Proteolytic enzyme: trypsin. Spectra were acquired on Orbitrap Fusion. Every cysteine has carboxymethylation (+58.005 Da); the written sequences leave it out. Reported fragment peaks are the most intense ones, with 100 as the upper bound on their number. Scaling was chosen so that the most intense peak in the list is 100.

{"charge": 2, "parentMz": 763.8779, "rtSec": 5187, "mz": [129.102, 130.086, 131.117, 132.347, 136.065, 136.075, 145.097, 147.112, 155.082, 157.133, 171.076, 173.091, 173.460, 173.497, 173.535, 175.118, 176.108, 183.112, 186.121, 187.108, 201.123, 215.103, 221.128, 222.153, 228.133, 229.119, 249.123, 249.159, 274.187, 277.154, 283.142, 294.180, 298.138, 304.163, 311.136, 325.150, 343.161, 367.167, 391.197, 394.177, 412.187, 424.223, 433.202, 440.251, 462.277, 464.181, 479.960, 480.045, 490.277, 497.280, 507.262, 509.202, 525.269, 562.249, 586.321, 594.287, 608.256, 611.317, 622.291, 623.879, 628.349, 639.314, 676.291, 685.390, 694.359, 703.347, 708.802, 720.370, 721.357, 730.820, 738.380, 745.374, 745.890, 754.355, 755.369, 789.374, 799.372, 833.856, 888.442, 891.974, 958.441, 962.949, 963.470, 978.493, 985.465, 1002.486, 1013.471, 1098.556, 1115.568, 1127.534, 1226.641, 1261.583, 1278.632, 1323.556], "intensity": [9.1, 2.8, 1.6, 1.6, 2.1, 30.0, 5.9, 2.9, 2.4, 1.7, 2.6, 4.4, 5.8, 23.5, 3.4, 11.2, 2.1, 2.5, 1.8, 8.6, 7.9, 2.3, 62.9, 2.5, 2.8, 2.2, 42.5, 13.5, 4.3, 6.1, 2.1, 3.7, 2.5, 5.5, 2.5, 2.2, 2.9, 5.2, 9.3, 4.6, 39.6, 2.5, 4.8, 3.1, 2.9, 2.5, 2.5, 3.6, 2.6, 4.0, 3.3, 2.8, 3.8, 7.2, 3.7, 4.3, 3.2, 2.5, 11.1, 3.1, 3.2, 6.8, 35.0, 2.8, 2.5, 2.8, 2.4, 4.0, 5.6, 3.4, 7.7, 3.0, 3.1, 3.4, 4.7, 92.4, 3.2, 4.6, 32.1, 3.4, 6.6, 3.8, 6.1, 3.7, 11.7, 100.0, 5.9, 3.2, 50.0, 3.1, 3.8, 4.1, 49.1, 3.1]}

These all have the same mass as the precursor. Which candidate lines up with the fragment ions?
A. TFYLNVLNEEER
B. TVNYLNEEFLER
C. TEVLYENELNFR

A
Per candidate, the matched b and y ions number 15 for A, 4 for B and 1 for C.

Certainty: 0.99
Annotated peaks:
- imm Y, 136.075
- y1, 175.118
- a2, 221.128
- int LN, 228.133
- b2, 249.123
- int YL-CO, 249.159
- int YL, 277.154
- int FY-CO, 283.142
- y2, 304.163
- int FY, 311.136
- int YLN, 391.197
- b3-H2O, 394.177
- b3, 412.187
- int FYL, 424.223
- y3, 433.202
- a4, 497.280
- b4-H2O, 507.262
- b4, 525.269
- y4, 562.249
- a5, 611.317
- b5-NH3, 622.291
- b5, 639.314
- y5, 676.291
- b6-H2O, 720.370
- b6-NH3, 721.357
- b6, 738.380
- precursor-NH3++, 755.369
- y6, 789.374
- y7, 888.442
- y8-NH3, 985.465
- y8, 1002.486
- y9, 1115.568
- y10, 1278.632